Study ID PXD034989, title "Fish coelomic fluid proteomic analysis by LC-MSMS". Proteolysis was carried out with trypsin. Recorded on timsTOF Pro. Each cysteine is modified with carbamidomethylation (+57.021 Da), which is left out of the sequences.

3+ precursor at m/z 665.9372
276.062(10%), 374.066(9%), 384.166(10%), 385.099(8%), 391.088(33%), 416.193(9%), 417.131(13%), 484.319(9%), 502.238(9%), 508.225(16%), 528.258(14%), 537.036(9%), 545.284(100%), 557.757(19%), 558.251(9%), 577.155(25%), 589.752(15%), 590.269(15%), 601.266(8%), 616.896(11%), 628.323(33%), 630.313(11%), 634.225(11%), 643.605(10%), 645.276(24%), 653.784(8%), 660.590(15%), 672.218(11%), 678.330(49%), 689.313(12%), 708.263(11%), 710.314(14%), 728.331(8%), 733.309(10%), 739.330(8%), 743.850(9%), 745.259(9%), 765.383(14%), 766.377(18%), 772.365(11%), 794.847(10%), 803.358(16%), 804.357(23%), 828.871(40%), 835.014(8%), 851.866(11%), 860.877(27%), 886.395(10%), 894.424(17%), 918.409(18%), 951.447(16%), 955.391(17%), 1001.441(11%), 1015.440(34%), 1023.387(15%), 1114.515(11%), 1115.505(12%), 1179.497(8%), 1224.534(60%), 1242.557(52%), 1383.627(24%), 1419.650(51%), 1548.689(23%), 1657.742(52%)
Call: CDDGELQYGEHM(ox)PICR
Certainty: 99%
Calculated monoisotopic mass: 1994.7921 Da | Precursor error: -1.2 ppm | Cleavages seen: 8 of 15 | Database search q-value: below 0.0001
Peak identities:
mz,ion
276.06,b2
391.09,b3
508.23,y8^2+
528.26,y4-17
545.28,y4
557.76,y9-64^2+
577.16,b5
589.75,y9^2+
628.32,y5-64
645.28,y10-17^2+
653.78,y10^2+
672.22,b6-18
765.38,y6-64
794.85,y13-17^2+
803.36,y13^2+
828.87,y14-64^2+
851.87,y14-18^2+
860.88,y14^2+
894.42,y7-64
951.45,y8-64
1015.44,y8
1242.56,y10-64
1419.65,y11
1548.69,y12